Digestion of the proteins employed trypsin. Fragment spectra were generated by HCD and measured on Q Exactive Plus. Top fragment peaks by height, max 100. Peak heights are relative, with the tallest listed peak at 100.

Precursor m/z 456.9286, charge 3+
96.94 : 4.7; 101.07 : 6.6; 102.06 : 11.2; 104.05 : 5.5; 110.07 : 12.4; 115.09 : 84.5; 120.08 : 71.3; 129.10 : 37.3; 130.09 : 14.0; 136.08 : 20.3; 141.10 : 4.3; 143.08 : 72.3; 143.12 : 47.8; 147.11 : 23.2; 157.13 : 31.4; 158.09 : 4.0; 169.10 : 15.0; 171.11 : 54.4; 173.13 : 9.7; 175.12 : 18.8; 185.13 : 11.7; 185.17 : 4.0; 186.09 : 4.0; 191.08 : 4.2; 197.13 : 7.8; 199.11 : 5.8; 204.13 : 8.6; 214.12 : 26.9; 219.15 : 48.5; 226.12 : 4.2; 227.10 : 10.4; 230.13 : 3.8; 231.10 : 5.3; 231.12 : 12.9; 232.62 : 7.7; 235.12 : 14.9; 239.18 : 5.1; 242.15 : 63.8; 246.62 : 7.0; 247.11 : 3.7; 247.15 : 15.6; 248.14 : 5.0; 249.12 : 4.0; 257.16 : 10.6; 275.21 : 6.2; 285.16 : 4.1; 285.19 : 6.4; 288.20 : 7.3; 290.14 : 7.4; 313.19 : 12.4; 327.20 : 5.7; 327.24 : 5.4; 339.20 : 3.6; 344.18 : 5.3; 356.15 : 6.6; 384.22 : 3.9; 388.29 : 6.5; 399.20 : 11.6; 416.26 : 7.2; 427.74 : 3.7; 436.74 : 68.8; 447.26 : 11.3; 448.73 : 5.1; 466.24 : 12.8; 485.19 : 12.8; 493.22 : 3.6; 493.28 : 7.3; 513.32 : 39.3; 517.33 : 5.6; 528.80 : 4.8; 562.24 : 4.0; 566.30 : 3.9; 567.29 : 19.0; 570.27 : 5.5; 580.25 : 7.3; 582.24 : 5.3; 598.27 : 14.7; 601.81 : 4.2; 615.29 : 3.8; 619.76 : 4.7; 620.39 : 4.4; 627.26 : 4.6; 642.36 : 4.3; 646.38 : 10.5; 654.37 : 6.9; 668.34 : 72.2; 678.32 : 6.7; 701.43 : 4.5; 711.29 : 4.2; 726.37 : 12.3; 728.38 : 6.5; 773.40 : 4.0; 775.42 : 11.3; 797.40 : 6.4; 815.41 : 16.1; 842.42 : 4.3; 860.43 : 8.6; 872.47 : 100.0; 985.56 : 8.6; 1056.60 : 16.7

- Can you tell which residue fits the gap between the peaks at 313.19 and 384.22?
  They sit 71.03 apart, and that matches alanine (A) (residue mass 71.04).

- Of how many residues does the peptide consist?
  Peptide length = 13 residues.

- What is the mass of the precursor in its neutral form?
  Neutral mass: 1367.764 Da; formula: (m/z − 1.00728) × 3.

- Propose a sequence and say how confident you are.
  AAAVALPEEELKK
Reliability: high, 90%

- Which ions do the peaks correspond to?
  * 102.06 = Imm-E
* 115.09 = a2
* 129.10 = y1-H2O
* 130.09 = y1-NH3
* 143.08 = b2
* 147.11 = y1
* 214.12 = b3
* 242.15 = int AAV
* 275.21 = y2
* 285.19 = a4
* 313.19 = b4
* 356.15 = int PEE
* 384.22 = b5
* 388.29 = y3
* 427.74 = y7-H2O++
* 436.74 = y7++
* 485.19 = int PEEE
* 493.28 = y8++
* 517.33 = y4
* 528.80 = y9++
* 646.38 = y5
* 726.37 = int PEEELK
* 775.42 = y6
* 872.47 = y7
* 985.56 = y8
* 1056.60 = y9
Further peaks fit a co-eluting peptide: VFTTGFSR (2+), giving y1 175.12, b2 247.15, y4 466.24, y5 567.29, y6 668.34, y7 815.41